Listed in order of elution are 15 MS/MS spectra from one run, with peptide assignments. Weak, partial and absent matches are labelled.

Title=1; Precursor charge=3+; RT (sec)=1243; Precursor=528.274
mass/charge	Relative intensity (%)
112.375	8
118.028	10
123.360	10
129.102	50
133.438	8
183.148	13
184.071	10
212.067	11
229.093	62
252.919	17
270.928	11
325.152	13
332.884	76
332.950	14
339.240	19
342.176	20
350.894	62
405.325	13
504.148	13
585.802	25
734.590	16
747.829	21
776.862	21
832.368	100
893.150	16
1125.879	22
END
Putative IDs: {"NNIAPLKPDEESQK": "highly likely"}
Monoisotopic mass: 1581.7999 Da
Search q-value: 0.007
Neutral mass: 1581.800 Da
Ion assignments: 129.102: y1-H2O; 212.067: b2-NH3; 229.093: b2; 325.152: b3-NH3; 339.240: internal-PLK; 342.176: b3; 585.802: y10++; 832.368: y7

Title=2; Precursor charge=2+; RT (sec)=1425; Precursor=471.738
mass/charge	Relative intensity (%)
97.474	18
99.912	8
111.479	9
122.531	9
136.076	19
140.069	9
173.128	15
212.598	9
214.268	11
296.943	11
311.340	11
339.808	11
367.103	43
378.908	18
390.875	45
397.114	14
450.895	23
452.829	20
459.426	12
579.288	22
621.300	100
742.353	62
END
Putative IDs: {"ISYQEFR": "about even"}
Neutral mass: 941.461 Da
Ion assignments: 136.076: immonium Y; 173.128: a2; 579.288: y4; 621.300: b5; 742.353: y5

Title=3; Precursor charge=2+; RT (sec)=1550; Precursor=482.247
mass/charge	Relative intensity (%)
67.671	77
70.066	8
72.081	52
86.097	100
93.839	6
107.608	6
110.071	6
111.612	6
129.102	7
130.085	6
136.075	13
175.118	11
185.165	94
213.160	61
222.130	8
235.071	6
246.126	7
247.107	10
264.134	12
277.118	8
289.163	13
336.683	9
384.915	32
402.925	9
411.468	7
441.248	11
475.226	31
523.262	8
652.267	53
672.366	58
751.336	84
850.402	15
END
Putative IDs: not identified
Neutral mass: 962.479 Da

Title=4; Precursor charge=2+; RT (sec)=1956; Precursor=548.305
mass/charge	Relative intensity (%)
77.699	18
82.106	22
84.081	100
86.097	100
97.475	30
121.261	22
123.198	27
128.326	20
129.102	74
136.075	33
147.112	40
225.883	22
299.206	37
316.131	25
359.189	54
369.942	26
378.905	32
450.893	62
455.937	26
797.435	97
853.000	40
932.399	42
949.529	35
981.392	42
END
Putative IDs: unassigned
Neutral mass: 1094.595 Da

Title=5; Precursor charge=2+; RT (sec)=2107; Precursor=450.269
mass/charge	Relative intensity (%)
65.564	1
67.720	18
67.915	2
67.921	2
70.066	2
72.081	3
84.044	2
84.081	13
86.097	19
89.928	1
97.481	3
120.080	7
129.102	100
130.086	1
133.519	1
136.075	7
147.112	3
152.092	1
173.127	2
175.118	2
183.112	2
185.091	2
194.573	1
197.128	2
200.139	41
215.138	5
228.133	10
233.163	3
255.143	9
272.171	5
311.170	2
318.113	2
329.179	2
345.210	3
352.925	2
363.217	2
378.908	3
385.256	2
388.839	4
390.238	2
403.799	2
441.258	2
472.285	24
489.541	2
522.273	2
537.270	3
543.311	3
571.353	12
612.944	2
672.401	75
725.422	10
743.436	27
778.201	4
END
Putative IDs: {"LTNVSPIR": "about even", "LTNVSIPR": "less likely"}
Neutral mass: 898.523 Da
Ion assignments, assuming the first: 70.066: immonium P; 72.081: immonium V; 86.097: immonium L/I; 175.118: y1; 197.128: b2-H2O; 215.138: b2; 228.133: y4-NH3++; 311.170: b3-H2O; 329.179: b3; 385.256: y3; 441.258: prec-H2O++; 472.285: y4; 571.353: y5; 725.422: b7

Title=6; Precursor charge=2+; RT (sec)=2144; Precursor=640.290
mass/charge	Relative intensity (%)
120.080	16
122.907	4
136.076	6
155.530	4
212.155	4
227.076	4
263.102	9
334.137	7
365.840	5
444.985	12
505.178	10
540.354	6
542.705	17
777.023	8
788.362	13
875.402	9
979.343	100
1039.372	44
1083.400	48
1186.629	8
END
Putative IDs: {"FDAASPC[+57.0215]ELNR": "highly likely"}
Monoisotopic mass: 1278.5663 Da
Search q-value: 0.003
Neutral mass: 1278.565 Da
Ion assignments: 120.080: immonium F; 263.102: b2; 334.137: b3; 788.362: y6; 875.402: y7

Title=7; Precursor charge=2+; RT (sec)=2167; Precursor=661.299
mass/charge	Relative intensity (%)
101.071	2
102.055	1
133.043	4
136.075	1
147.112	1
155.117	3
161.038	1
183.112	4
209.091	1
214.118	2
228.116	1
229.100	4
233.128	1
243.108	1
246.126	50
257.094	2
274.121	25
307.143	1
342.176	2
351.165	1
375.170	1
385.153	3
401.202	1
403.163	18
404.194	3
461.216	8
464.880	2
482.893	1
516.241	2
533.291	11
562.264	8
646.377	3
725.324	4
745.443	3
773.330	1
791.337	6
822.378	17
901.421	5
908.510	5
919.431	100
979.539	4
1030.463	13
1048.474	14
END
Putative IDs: no reliable match
Neutral mass: 1320.583 Da

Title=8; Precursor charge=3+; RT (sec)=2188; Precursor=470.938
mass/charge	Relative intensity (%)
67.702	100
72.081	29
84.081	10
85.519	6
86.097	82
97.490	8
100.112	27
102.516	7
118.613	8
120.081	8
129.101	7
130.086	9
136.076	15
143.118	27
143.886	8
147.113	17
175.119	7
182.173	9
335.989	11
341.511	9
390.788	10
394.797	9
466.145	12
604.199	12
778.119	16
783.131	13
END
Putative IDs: unassigned
Neutral mass: 1409.792 Da

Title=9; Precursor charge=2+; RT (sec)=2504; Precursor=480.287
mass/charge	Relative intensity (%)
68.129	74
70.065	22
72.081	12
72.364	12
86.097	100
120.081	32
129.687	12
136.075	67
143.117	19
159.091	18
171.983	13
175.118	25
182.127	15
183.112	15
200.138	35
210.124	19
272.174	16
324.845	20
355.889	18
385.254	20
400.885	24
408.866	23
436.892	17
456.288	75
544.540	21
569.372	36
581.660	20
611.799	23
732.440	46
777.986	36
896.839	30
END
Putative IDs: {"QVYIAPLR": "highly likely"}
Monoisotopic mass: 958.5600 Da
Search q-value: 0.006
Neutral mass: 958.559 Da
Ion assignments: 70.065: immonium P; 72.081: immonium V; 86.097: immonium L/I; 136.075: immonium Y; 175.118: y1; 200.138: a2; 210.124: b2-H2O; 385.254: y3; 456.288: y4; 569.372: y5; 732.440: y6

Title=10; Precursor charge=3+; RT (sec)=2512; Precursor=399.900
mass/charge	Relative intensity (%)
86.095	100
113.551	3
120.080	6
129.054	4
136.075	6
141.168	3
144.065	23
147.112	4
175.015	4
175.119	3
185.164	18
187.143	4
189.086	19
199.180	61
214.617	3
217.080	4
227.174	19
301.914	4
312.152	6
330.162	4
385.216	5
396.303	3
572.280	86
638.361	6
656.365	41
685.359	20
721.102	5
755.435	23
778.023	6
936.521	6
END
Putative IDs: {"DTLLVGTITHK": "highly likely"}
Monoisotopic mass: 1196.6765 Da
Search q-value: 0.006
Neutral mass: 1196.678 Da
Ion assignments: 86.095: immonium L/I; 147.112: y1; 189.086: a2; 199.180: internal-LL-CO; 217.080: b2; 227.174: internal-LL; 312.152: b3-H2O; 330.162: b3; 385.216: y3; 638.361: y6-H2O; 656.365: y6; 755.435: y7

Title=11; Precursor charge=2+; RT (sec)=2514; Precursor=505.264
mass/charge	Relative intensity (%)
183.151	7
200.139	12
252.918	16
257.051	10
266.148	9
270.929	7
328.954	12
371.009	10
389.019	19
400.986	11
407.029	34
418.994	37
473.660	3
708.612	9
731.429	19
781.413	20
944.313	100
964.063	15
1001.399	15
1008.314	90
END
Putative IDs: no reliable match
Neutral mass: 1008.513 Da

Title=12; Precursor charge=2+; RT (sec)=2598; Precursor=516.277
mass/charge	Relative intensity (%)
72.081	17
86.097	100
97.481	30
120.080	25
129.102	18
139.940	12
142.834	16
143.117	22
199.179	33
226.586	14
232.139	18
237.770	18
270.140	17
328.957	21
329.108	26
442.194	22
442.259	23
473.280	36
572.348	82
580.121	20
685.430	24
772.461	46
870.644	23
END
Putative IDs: {"DGSSLVQLGR": "highly likely"}
Monoisotopic mass: 1030.5407 Da
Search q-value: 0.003
Neutral mass: 1030.539 Da
Ion assignments: 72.081: immonium V; 86.097: immonium L/I; 232.139: y2; 329.108: b4-H2O; 442.194: b5-H2O; 473.280: y4; 572.348: y5; 685.430: y6; 772.461: y7

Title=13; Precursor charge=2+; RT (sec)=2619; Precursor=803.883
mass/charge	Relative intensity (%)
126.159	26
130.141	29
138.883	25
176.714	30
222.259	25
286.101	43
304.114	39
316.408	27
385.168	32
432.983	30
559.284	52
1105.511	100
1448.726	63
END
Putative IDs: {"TDSVVTQETSPWEK": "about even"}
Neutral mass: 1605.751 Da
Ion assignments: 286.101: b3-H2O; 304.114: b3; 385.168: b4-H2O; 559.284: y4; 1105.511: y9

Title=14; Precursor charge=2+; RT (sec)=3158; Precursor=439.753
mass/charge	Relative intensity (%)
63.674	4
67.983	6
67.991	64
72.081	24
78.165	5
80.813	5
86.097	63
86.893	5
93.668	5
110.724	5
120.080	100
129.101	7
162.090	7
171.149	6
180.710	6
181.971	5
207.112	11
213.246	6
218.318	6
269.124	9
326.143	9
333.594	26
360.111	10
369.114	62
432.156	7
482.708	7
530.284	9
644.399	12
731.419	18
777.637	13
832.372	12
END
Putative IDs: not identified
Neutral mass: 877.491 Da

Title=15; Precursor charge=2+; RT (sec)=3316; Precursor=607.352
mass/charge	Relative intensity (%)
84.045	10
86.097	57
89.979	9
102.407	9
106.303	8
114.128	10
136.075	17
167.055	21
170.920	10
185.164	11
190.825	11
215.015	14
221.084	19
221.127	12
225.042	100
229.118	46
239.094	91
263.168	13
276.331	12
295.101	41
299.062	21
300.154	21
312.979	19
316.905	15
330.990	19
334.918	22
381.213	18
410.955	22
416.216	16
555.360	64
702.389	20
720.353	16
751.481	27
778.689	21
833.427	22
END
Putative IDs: {"IDAVLM[+15.9949]PVIAR": "more likely than not"}
Neutral mass: 1212.689 Da
Ion assignments: 86.097: immonium L/I; 229.118: b2; 300.154: b3; 381.213: b4-H2O; 555.360: y5; 702.389: y6; 751.481: y7-CH4SO

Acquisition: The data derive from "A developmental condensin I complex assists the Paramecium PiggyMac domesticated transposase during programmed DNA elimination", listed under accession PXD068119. The biological source of the sample is Paramecium tetraurelia. The study asks how the Paramecium PiggyMac (Pgm) domesticated transposase and its PgmL partners are targeted during programmed DNA elimination. Proximity labelling proteomes of Pgm and PgmL4a revealed condensin I subunits, and immunoprecipitations of a developmental condensin tested its physical links to the cleavage machinery. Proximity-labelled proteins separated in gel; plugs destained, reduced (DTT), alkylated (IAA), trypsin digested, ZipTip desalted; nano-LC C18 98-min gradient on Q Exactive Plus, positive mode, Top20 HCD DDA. The protease here was trypsin.